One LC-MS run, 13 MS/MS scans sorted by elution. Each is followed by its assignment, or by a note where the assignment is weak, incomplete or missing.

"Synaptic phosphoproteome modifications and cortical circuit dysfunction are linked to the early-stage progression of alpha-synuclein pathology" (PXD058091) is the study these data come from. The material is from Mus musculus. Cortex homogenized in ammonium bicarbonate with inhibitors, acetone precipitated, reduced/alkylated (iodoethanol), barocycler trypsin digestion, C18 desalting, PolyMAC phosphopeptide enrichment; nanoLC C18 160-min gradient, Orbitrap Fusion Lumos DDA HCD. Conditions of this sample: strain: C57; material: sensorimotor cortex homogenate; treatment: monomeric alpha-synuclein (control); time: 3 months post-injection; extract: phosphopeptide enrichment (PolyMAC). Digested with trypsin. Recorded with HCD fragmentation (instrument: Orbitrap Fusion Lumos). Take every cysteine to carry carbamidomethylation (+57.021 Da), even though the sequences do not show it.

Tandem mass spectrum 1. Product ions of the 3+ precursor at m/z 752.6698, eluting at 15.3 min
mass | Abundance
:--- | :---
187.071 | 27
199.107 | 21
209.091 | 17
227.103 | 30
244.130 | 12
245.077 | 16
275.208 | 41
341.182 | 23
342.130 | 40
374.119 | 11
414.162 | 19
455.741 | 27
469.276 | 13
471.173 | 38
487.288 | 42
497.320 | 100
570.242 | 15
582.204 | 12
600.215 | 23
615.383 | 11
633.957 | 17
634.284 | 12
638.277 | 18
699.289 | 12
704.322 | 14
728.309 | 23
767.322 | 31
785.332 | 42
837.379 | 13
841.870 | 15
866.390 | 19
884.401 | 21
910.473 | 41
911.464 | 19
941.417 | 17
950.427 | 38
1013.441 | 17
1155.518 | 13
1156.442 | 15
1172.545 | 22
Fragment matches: y9-NH3 at 1155.52, y9 at 1172.55
Proposed peptide: SRCVYCQERFNHEENAR via the M+1 peak [0.60]
Neutral mass: 2254.988 Da (M+1 peak)

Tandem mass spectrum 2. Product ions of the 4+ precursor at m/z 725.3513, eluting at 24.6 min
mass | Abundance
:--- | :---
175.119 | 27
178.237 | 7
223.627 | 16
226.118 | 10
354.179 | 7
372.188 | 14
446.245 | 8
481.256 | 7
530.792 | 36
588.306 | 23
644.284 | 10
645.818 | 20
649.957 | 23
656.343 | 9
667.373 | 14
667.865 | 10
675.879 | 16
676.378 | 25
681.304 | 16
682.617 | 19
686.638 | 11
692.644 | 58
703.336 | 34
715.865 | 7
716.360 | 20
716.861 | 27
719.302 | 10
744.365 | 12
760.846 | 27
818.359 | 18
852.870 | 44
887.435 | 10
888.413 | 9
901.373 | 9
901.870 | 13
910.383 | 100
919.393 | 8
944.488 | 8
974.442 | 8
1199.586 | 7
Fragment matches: y1 at 175.12, y6++ at 372.19, y5 at 656.34, y8 at 887.44, y11 at 1199.59
Proposed peptide: S(ph)PSQQRLSPQGQQPVSPQSGSPQQQR via the M+1 peak [0.40]; alternatively SPSQQRLS(ph)PQGQQPVSPQSGSPQQQR via the M+1 peak [0.15]
These differ only in where the modification sits.
Neutral mass: 2897.376 Da (M+1 peak)

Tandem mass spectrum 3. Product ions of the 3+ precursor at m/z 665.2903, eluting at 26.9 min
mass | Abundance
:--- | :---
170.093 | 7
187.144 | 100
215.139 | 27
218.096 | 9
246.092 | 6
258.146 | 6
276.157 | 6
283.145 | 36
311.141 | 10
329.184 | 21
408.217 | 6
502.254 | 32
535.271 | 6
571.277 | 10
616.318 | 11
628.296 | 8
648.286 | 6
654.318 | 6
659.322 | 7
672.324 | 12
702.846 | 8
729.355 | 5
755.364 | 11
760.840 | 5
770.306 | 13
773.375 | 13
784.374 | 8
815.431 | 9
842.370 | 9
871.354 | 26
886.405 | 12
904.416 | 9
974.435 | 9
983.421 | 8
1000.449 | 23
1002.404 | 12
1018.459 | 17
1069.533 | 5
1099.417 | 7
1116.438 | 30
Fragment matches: nothing assigned
Proposed peptide: not identified
Neutral mass: 1992.849 Da

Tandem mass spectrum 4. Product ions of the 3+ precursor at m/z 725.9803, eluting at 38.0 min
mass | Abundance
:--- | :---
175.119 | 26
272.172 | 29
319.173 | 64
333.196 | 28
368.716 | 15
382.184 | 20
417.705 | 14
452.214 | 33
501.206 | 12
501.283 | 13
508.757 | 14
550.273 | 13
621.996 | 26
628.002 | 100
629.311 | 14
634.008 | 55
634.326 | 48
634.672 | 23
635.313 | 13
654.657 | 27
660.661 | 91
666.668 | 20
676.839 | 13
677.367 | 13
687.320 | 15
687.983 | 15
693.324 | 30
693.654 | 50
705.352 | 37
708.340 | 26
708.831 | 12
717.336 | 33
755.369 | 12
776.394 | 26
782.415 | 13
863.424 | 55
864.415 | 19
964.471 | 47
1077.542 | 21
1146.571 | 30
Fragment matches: y1 at 175.12, y3 at 319.17, b6-H3PO4++ at 382.18, b7-H3PO4++ at 417.71, b8-H3PO4++ at 501.21, y6 at 634.33, parent-H3PO4+++ at 693.32, parent-H3PO4+++ M+1 at 693.65, y7 at 705.35, y14++ at 708.83, y8 at 776.39, y9 at 863.42, y10 at 964.47, y11 at 1077.54, y12-H3PO4 at 1146.57
Proposed peptide: LS(ph)RS(ph)RTAS(ph)LTSAASIDGSR [0.40]; alternatively LS(ph)RSRT(ph)AS(ph)LTSAASIDGSR [0.25]; alternatively LSRS(ph)RT(ph)AS(ph)LTSAASIDGSR [0.25]
These differ only in where the modification sits.
Neutral mass: 2174.919 Da

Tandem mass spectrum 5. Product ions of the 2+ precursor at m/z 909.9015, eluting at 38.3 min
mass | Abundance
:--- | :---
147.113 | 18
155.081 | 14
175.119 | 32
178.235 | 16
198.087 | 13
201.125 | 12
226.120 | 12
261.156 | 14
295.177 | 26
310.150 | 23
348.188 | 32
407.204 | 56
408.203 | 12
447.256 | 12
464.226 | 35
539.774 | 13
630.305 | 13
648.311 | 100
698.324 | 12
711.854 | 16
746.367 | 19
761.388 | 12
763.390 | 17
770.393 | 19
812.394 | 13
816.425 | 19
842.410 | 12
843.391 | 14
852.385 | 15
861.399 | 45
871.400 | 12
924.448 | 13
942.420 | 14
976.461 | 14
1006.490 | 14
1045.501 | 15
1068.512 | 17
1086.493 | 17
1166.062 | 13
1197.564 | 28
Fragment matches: y3 at 310.15, y4 at 407.20, y5 at 464.23, y7-H2O at 630.31, y7 at 648.31, y8 at 761.39, y11 at 1006.49
Proposed peptide: T(ph)LSQSSESGTLPSGPPGH [0.25]; alternatively TLSQS(ph)SESGTLPSGPPGH [0.25]; alternatively TLS(ph)QSSESGTLPSGPPGH [0.15]; alternatively TLSQSS(ph)ESGTLPSGPPGH [0.15]
These differ only in where the modification sits.
Neutral mass: 1817.788 Da

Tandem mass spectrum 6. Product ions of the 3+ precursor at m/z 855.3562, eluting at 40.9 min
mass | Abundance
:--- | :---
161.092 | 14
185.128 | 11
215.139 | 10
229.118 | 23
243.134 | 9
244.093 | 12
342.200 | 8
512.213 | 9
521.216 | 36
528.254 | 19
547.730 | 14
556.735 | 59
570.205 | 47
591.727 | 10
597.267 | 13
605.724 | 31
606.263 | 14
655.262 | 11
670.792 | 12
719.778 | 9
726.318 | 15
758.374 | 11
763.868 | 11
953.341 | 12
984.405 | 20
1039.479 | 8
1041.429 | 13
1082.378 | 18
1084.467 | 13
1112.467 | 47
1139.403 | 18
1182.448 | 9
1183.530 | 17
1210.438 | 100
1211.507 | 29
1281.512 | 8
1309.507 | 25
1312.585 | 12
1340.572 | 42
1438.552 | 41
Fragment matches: nothing assigned
Proposed peptide: no reliable match
Neutral mass: 2563.047 Da

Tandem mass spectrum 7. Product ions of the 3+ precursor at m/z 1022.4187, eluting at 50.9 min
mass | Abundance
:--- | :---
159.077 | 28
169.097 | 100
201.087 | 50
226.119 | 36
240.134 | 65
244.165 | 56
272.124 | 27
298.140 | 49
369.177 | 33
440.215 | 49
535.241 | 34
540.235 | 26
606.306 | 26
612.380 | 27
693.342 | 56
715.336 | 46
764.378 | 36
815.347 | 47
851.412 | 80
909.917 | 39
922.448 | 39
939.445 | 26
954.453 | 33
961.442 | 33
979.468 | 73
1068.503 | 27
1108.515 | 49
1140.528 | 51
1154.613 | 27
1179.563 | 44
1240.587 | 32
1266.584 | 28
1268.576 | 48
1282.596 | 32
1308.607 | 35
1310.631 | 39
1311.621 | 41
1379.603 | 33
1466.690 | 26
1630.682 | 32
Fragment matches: y8++ at 535.24, y7 at 954.45, y9 at 1140.53
Proposed peptide: S(ph)PSDELTQCGEPEPSQTADHSFRDHR via the M+2 peak [0.35]; alternatively SPSDELTQCGEPEPS(ph)QTADHSFRDHR via the M+2 peak [0.05]
These differ only in where the modification sits.
Neutral mass: 3064.234 Da (M+2 peak)

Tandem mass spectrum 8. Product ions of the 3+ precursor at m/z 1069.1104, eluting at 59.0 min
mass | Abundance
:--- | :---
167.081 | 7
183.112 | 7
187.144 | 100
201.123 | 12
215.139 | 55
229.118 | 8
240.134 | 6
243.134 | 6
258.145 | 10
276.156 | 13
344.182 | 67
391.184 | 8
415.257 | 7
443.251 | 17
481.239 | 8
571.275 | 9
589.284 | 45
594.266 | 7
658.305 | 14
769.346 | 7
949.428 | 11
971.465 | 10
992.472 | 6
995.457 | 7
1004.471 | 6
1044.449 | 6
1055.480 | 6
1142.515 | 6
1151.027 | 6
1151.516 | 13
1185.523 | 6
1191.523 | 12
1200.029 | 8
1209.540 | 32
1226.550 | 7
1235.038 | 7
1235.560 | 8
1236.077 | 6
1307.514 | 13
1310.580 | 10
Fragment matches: int(VT-H2O) at 183.11, a2 at 187.14, int(VT) at 201.12, b2 at 215.14, int(EV) at 229.12, int(LE) at 243.13, y2-H2O at 258.15, y2 at 276.16, b3 at 344.18, y3 at 391.18, a4 at 415.26, b4 at 443.25, y5-H2O at 571.28, y5 at 589.28, y6-H3PO4 at 658.31, y8-H3PO4 at 949.43, y10-H3PO4 at 1209.54, y10 at 1307.51, y11-H3PO4 at 1310.58
Proposed peptide: TLEVVS(ph)PS(ph)QSVTGSAGHTPYYQS(ph)PTDEK [0.90]
Share of listed intensity explained: 74%; Neutral mass: 3204.309 Da

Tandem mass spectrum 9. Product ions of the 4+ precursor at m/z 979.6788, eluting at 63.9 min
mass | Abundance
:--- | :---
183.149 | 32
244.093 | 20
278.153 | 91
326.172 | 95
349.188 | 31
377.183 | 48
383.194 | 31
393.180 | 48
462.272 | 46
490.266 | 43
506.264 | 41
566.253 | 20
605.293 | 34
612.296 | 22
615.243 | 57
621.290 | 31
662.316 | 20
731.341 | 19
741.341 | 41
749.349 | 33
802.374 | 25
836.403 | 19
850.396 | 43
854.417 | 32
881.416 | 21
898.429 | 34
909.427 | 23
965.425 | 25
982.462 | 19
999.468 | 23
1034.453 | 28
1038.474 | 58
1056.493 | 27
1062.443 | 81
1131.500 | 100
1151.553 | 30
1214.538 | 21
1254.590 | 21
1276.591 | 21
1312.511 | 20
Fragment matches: int(EN) at 244.09, y2 at 278.15, int(PLN(deam)) at 326.17, b4-H2O at 377.18, int(PLN(deam)G) at 383.19, y3 at 393.18, b5-H2O at 490.27, y4 at 506.26, y10-H3PO4++ at 566.25, b6-H2O at 605.29, y10++ at 615.24, y5 at 621.29, b7-H2O at 662.32, y6-H2O at 731.34, y6 at 749.35, y7 at 850.40, b10 at 909.43, y8 at 965.43, y9-H3PO4 at 1034.45, b11 at 1038.47, y10-H3PO4 at 1131.50, b12 at 1151.55, y11-H2O at 1312.51
Proposed peptide: EPAPLN(deam)GSAAELPATKEENQT(ph)GPTTTPS(ph)DTQDLDMK [0.90]
Share of listed intensity explained: 65%; Neutral mass: 3914.686 Da

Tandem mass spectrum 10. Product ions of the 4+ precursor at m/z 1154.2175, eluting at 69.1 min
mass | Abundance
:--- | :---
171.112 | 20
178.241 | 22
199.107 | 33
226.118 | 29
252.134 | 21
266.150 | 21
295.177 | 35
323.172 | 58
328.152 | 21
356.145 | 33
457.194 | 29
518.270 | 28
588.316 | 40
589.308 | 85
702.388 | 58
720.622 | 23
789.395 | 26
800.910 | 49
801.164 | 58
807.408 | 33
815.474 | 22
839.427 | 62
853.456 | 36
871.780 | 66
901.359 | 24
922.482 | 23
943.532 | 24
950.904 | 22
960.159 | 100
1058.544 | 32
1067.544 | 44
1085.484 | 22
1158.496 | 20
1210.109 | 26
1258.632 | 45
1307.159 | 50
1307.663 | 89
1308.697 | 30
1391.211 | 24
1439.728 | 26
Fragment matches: nothing assigned
Proposed peptide: not identified
Neutral mass: 4612.841 Da

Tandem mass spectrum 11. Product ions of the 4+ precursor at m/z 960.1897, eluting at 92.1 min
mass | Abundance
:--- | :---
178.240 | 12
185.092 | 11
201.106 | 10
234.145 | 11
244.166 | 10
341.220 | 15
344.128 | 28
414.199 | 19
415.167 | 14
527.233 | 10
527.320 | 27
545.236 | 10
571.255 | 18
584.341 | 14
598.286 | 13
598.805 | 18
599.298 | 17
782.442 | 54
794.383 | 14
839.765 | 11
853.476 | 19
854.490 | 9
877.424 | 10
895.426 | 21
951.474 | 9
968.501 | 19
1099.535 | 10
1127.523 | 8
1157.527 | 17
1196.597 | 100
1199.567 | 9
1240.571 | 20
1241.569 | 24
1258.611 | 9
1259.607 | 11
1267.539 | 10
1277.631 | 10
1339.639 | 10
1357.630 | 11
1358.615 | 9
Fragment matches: int(SP) at 185.09, y2 at 234.15, int(PMD) at 344.13, int(PSTQ) at 414.20, int(PMDA) at 415.17, y5 at 527.32, y6 at 584.34, y12++ at 598.81, y8 at 782.44, y9 at 853.48, y10-NH3 at 951.47, y10 at 968.50, y11 at 1099.54, y12 at 1196.60
Proposed peptide: TSPSSFPS(ph)PSTQPPGPSWTATFDTVPMDAPTGPPVSK via the M+1 peak [0.15]; alternatively TS(ph)PSSFPSPSTQPPGPSWTATFDTVPMDAPTGPPVSK via the M+1 peak [0.15]; alternatively TSPS(ph)SFPSPSTQPPGPSWTATFDTVPMDAPTGPPVSK via the M+1 peak [0.05]; alternatively TSPSS(ph)FPSPSTQPPGPSWTATFDTVPMDAPTGPPVSK via the M+1 peak [0.05]
These differ only in where the modification sits.
Neutral mass: 3836.730 Da (M+1 peak)

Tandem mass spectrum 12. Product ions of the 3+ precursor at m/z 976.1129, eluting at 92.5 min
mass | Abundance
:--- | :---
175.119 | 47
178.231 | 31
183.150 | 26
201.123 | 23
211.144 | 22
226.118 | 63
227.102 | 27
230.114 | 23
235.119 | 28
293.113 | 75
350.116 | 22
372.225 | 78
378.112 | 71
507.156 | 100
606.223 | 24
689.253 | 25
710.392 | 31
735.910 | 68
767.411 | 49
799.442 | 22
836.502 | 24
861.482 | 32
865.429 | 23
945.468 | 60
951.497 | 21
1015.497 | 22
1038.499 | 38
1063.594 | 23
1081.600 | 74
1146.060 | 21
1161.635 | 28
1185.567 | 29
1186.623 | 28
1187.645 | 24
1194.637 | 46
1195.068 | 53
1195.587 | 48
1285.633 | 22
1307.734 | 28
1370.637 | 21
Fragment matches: y1 at 175.12, b2-H2O at 226.12, b2-NH3 at 227.10, b4++ at 230.11, y12++ at 735.91, y7 at 861.48, y16++ at 945.47, y18++ at 1038.50, y21-H3PO4++ at 1185.57
Proposed peptide: DKQSPS(ph)QAN(deam)GCSDQRPIDILEMLSR [0.70]
Neutral mass: 2925.317 Da

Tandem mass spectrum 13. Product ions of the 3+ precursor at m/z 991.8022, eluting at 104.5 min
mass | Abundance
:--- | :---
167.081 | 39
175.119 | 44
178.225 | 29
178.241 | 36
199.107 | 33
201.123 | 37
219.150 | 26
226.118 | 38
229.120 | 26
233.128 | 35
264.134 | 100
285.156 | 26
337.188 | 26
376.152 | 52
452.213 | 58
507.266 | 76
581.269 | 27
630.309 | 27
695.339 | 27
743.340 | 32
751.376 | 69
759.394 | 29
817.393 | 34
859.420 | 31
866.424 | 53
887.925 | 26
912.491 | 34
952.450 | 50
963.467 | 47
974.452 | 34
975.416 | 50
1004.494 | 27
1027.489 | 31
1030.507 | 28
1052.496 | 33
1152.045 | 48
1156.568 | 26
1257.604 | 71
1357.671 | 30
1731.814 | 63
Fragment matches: b2-H3PO4 at 167.08, y1 at 175.12, b3-H3PO4 at 264.13, int(LGN) at 285.16, int(PYD) at 376.15, y5-NH3 at 695.34, b8-H3PO4 at 859.42, y14++ at 866.42, y7 at 912.49, b10-H3PO4 at 1030.51, y9 at 1156.57, y10 at 1257.60, y14 at 1731.81
Proposed peptide: S(ph)PPYTAFLGNLPYDVTEDSIKDFFR via the M+1 peak [0.90]
Share of listed intensity explained: 37%; Neutral mass: 2972.385 Da (M+1 peak)